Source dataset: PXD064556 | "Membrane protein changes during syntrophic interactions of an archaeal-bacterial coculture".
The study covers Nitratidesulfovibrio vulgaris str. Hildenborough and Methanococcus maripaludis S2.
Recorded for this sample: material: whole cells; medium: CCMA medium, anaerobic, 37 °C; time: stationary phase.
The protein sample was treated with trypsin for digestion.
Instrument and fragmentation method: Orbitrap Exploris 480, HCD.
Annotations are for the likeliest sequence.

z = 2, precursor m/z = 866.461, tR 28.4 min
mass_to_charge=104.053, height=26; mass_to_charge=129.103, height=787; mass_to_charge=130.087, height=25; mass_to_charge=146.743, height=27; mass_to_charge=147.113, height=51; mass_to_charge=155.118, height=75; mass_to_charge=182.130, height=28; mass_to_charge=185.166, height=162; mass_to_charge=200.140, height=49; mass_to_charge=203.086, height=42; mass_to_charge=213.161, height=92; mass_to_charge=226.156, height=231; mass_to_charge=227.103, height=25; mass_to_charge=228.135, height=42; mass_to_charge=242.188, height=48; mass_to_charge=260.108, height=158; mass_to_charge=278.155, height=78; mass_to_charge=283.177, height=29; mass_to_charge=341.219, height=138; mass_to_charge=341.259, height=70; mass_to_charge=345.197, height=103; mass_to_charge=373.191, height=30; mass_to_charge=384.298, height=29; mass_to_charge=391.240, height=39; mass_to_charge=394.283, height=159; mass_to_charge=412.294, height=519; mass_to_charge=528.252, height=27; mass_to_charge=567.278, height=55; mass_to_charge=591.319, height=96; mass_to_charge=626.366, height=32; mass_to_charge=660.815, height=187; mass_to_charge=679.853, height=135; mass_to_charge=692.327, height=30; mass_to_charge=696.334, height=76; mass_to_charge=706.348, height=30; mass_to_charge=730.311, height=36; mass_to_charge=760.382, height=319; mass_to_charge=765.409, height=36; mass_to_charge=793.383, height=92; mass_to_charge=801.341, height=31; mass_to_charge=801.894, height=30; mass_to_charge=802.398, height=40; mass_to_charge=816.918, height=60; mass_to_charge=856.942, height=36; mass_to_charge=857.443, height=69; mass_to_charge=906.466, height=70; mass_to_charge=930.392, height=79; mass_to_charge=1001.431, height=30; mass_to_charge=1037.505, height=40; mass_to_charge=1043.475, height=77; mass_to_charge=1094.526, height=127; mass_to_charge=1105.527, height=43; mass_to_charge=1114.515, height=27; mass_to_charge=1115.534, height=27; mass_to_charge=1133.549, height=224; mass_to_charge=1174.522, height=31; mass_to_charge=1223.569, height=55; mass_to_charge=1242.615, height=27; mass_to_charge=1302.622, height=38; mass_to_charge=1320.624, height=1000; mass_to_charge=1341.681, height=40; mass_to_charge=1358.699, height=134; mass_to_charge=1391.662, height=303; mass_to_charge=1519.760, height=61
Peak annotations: 147.113 [y1 +K] | 278.155 [y2 +M] | 391.240 [y3 +I] | 591.319 [y5 +AE] | 706.348 [y6 +D] | 793.383 [y7 +S] | 906.466 [y8 +L] | 1037.505 [y9 +M] | 1094.526 [y10 +G] | 1223.569 [y11 +E] | 1320.624 [y12 +P] | 660.815 [y12(2+)] | 1391.662 [y13 +A] | 696.334 [y13(2+)] | 1519.760 [y14 +K] | 760.382 [y14(2+)] | 816.918 [y15(2+) +I] | 213.161 [b2 +VI] | 341.259 [b3 +K] | 412.294 [b4 +A] | 1341.681 [b13] | 129.103 [y1-18] | 130.087 [y1-17] | 1302.622 [y12-18] | 394.283 [b4-18] | 185.166 [a2] | 384.298 [a4] | 200.140 [int(KA)] | 227.103 [int(PE)] | 242.188 [int(IK)] | 528.252 [int(PEGML)] | 104.053 [imm. M]
ID: VIKAPEGMLSDAEIMK, 99%
PTMs: none; Formula: C75H130N18O24S2; Monoisotopic mass: 1730.8947 Da; Intensity explained: 69%; Backbone bonds with an ion: 14 of 15; Protein match: Tungsten-containing formylmethanofuran dehydrogenase 2 subunit B (fwdB, Q6LWL8); Organism: Methanococcus maripaludis